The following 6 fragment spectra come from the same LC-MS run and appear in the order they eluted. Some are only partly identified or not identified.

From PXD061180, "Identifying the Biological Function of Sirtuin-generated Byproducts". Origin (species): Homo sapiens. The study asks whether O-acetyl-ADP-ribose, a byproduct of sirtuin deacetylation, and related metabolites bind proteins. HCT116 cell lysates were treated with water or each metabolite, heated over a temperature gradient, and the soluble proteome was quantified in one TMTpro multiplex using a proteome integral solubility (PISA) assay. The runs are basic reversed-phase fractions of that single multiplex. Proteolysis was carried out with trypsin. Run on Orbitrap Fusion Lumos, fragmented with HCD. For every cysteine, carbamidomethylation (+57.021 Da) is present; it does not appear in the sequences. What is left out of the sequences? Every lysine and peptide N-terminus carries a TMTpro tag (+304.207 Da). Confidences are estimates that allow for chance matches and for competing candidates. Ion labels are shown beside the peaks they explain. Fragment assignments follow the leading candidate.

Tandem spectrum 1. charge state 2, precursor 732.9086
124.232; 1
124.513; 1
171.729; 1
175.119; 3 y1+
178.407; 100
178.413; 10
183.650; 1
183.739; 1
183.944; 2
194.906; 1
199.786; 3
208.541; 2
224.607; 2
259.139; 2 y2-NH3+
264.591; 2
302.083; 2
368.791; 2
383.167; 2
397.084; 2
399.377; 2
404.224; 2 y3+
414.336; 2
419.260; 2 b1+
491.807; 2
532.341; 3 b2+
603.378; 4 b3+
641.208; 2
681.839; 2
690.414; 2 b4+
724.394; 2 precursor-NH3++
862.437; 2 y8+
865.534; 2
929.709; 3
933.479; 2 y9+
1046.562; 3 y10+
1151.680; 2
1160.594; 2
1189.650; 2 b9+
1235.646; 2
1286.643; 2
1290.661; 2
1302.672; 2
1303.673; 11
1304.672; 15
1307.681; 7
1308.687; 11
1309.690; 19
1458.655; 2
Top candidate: NIASGNSLQTR
Conf.: 0.90

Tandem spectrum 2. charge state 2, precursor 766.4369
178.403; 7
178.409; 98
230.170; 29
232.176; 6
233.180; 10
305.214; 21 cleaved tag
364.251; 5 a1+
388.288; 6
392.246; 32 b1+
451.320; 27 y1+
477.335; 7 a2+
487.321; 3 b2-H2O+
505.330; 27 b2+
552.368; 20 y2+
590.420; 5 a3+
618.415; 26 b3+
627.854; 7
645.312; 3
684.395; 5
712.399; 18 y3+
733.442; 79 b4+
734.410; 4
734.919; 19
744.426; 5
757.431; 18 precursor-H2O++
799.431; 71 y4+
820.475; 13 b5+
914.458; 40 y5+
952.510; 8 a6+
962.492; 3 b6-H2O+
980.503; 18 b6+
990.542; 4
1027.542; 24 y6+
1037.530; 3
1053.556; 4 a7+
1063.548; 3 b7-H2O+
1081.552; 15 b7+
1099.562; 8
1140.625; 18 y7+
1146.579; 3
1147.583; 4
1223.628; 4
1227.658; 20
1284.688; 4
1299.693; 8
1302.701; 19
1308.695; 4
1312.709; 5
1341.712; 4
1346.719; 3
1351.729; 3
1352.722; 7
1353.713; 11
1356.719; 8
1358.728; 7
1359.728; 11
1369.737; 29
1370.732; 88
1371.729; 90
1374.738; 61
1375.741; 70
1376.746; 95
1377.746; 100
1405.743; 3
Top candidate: SLLDSCTK
Conf.: 0.99

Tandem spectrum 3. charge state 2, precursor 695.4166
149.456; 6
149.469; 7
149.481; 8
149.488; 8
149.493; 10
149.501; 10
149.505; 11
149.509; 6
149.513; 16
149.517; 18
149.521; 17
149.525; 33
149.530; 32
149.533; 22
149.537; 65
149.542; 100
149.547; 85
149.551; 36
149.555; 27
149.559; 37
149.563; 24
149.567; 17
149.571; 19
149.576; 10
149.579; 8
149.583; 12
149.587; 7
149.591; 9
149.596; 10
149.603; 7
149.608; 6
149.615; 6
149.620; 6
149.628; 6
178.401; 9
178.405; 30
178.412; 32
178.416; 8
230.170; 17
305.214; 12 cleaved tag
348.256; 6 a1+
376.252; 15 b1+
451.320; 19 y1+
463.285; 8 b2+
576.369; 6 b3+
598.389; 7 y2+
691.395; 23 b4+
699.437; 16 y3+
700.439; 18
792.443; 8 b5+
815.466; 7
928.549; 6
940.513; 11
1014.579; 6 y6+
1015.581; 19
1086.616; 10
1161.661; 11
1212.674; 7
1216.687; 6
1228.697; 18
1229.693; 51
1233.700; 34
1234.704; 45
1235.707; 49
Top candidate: ASLDTFK
Conf.: 0.85

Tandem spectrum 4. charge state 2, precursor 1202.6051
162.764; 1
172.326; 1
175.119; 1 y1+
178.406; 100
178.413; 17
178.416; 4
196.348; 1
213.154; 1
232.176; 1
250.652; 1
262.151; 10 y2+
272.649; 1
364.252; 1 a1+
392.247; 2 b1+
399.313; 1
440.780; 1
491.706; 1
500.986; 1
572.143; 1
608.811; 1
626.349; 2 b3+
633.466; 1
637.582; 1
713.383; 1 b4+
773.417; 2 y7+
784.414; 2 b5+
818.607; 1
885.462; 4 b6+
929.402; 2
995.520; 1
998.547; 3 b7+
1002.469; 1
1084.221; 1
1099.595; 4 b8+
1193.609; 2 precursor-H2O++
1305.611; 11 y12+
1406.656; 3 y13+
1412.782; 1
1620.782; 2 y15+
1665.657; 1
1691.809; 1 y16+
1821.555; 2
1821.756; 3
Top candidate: SFSSATLTPSSTCPSLVDSR
Conf.: 0.99

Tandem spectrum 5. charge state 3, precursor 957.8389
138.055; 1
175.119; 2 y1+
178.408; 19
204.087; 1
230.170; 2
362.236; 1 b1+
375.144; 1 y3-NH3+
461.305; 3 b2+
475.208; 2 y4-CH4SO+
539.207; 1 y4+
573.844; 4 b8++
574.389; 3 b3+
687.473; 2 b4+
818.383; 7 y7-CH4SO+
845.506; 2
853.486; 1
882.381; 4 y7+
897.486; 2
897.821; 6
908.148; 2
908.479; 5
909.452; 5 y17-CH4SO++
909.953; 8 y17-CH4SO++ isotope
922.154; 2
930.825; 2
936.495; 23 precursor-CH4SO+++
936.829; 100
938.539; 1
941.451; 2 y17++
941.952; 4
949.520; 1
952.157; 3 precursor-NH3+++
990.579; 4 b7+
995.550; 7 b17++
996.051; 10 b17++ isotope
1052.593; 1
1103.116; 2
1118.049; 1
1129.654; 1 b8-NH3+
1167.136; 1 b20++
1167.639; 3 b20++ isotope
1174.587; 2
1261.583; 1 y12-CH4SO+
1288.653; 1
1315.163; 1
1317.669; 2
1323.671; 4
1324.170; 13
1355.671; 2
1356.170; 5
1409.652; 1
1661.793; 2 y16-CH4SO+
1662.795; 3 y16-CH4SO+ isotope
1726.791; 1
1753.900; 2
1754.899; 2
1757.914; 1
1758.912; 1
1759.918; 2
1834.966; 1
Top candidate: GVILTSDRPGVFSAGLDLTEM(ox)CGR
Conf.: 0.80

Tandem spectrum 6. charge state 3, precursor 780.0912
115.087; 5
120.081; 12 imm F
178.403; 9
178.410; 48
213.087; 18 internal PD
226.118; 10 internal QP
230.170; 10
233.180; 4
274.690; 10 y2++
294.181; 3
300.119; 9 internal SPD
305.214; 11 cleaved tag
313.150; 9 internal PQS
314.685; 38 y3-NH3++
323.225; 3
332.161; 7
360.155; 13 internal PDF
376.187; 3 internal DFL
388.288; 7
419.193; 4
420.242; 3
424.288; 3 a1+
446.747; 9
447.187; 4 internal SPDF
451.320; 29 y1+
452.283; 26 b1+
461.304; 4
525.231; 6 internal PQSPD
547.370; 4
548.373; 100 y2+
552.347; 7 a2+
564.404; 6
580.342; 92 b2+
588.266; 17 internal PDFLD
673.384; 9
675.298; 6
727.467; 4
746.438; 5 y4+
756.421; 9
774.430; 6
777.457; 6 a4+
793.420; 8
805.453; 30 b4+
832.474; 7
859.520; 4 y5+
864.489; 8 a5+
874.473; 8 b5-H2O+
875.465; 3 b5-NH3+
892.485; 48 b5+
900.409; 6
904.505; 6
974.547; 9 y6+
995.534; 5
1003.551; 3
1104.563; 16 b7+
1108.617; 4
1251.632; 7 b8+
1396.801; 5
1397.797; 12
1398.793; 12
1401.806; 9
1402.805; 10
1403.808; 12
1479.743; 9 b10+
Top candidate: FQPQSPDFLDITN(-nh3)PK
Conf.: 0.75